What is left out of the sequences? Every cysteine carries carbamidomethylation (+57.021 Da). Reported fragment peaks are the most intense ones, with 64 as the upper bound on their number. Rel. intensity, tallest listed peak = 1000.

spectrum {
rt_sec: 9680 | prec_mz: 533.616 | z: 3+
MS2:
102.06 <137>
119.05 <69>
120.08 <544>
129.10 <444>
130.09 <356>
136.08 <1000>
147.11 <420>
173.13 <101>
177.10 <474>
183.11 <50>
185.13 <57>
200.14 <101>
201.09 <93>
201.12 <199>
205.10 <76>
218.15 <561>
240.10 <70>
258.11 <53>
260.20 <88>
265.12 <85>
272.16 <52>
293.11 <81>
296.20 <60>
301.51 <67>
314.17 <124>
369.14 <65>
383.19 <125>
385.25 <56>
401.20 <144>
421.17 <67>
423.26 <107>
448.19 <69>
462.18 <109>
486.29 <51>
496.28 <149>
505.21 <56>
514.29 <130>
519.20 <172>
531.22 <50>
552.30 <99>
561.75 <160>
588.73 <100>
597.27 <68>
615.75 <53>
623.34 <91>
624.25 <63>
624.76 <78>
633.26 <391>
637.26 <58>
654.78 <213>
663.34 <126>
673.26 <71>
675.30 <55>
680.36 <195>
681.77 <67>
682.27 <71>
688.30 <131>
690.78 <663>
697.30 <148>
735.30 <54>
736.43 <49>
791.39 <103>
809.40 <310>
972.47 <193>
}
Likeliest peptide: LSLAEIYEQEYLK (strong, 90%); LSLAEIYEQEYIK (very weak, 5%)
These differ only by I and L, which have the same mass.
Modifications: none
Calculated mass: 1597.8239 Da
Cleavages seen: 10 of 12
Peak labels, assuming the first: 102.06 imm E | 129.10 y1-H2O+ | 130.09 y1-NH3+ | 136.08 imm Y | 147.11 y1+ | 173.13 a2+ | 183.11 b2-H2O+ | 201.12 b2+ | 260.20 y2+ | 272.16 internal SLA | 296.20 b3-H2O+ | 314.17 internal LAE | 385.25 b4+ | 401.20 internal SLAE | 421.17 internal YEQ | 423.26 y3+ | 486.29 a5+ | 496.28 b5-H2O+ | 514.29 b5+ | 552.30 y4+ | 663.34 y5-NH3+ | 680.36 y5+ | 791.39 y6-H2O+ | 809.40 y6+ | 972.47 y7+

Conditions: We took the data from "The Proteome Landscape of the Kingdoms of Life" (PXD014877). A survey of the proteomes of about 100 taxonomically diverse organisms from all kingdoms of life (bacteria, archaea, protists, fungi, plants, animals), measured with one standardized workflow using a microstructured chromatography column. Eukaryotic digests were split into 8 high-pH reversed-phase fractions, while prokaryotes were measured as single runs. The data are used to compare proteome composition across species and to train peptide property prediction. Recorded for this sample: organism: Gallus gallus; fraction: high-pH fraction 7. Proteins were subjected to digestion with trypsin. Instrument and fragmentation method: Q Exactive, HCD.